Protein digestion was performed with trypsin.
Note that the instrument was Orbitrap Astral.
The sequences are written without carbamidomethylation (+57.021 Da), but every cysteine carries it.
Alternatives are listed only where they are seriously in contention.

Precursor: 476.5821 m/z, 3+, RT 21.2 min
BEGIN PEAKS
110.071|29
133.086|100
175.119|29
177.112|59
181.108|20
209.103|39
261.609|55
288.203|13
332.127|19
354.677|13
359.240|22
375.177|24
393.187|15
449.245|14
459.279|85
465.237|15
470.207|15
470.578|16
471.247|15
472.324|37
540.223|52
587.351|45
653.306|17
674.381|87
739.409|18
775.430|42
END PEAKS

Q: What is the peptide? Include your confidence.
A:
#1 HAPSM[+15.9949]LTSDLALR, secure

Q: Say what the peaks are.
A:
immonium H	110.071
y1	175.119
a2	181.108
b2	209.103
b5-H2O++	261.609
y2	288.203
int. PSM[+15.9949]	332.127
y3	359.240
b4-H2O	375.177
b4	393.187
prec-H2O+++	470.578
y4	472.324
b5	540.223
y5	587.351
b6	653.306
y6	674.381
y7	775.430

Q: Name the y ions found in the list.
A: y1, y2, y3, y4, y5, y6 and y7.